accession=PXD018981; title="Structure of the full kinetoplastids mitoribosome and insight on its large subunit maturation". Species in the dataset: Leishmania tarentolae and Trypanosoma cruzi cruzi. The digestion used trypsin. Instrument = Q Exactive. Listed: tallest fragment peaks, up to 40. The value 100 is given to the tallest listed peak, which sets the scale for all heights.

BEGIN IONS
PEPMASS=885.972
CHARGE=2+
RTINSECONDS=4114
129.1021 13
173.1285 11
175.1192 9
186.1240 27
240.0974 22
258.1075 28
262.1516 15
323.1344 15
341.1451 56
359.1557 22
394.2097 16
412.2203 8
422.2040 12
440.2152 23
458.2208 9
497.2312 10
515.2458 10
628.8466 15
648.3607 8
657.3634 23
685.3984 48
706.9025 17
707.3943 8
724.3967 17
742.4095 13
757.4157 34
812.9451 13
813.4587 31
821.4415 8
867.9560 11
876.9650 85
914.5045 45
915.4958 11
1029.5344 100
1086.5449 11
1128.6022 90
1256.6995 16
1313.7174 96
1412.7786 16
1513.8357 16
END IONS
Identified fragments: 175.1192 y1 +R | 262.1516 y2 +S | 685.3984 y6 | 813.4587 y8 +GA | 914.5045 y9 +T | 1029.5344 y10 +D | 1128.6022 y11 +V | 1256.6995 y12 +K | 628.8466 y12++ | 1313.7174 y13 +G | 657.3634 y13++ | 1412.7786 y14 +V | 706.9025 y14++ | 1513.8357 y15 +T | 757.4157 y15++ | 821.4415 y16++ +Q | 258.1075 b2 +EQ | 359.1557 b3 +T | 458.2208 b4 +V | 515.2458 b5 +G | 742.4095 b7 +KV | 1086.5449 b11 | 648.3607 y13-H2O++ | 812.9451 y16-NH3++ | 240.0974 b2-H2O | 341.1451 b3-H2O | 440.2152 b4-H2O | 497.2312 b5-H2O | 724.3967 b7-H2O | 876.9650 prec-H2O++ | 186.1240 int. GK
Proposed sequence: EQTVGKVDTGAPNIVSR (prob. 99%)
Modified residues: none
Formula: C74H127N23O27
Calculated monoisotopic mass: 1769.9272 Da
Intensity explained: 90%
Neutral mass: 1769.929 Da
Peptide ends: one end was not made by the enzyme
Stretches of unproven order: G10-A11, P12-V15